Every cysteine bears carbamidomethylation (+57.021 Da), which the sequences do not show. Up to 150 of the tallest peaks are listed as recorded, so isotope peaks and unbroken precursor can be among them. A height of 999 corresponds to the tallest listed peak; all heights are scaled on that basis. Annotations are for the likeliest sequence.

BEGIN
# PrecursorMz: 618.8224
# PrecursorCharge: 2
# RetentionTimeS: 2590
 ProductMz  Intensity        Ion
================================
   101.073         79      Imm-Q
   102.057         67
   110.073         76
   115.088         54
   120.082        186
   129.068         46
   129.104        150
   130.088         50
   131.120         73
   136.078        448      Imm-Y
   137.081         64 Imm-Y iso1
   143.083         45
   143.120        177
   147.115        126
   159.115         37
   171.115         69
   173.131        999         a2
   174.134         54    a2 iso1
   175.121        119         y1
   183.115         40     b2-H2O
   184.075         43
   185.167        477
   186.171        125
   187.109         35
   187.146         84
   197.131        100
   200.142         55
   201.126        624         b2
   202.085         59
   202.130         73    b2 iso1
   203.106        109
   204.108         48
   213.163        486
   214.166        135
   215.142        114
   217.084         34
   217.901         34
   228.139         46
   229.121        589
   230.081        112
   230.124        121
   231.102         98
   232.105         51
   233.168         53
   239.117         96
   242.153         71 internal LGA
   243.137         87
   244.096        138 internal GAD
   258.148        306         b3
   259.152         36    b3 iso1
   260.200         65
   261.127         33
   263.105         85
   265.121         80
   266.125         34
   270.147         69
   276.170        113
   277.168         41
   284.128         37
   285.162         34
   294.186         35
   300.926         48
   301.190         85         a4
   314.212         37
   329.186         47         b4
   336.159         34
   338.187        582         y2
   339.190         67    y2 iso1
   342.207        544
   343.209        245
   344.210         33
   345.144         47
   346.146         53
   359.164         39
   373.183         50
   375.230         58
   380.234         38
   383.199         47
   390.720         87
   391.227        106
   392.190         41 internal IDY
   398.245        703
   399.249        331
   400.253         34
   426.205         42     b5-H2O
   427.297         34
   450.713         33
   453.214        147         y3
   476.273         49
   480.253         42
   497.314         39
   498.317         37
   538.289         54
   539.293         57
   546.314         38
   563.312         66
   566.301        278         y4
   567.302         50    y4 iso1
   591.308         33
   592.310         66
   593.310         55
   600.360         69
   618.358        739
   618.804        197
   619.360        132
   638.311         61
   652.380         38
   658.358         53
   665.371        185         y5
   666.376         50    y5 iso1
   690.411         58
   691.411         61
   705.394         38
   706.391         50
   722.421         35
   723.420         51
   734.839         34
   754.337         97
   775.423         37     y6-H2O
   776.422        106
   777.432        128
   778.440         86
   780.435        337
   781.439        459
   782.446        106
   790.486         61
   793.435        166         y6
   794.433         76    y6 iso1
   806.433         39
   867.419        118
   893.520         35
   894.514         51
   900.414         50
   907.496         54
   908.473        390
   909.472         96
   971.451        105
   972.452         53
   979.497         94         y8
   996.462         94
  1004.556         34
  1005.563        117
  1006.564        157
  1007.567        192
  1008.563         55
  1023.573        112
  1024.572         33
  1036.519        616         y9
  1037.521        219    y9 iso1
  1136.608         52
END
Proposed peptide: SLGADQVIDYR - confident
PTMs: none | Elemental formula: C53H85N15O19 | Calculated mass: 1235.6146 Da | Precursor mass error: +12.6 ppm | Matched intensity: 31% | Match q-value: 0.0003 | Residues the ladder does not order: S1-L2
Probable co-eluting peptide: VEVGQAIYVEK, 2+, precursor 617.85. Ions: y1 147.115, b2 229.121, y3 375.230, y6 722.421, y8 907.496, y9 1006.564

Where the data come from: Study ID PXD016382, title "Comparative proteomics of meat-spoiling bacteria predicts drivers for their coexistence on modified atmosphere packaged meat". The sample: material: bacterial cells; medium: meat simulation medium; time: exponential growth phase. The proteins underwent trypsin digestion. Mass spectrometer: Q Exactive HF-X. Fragmentation method: HCD.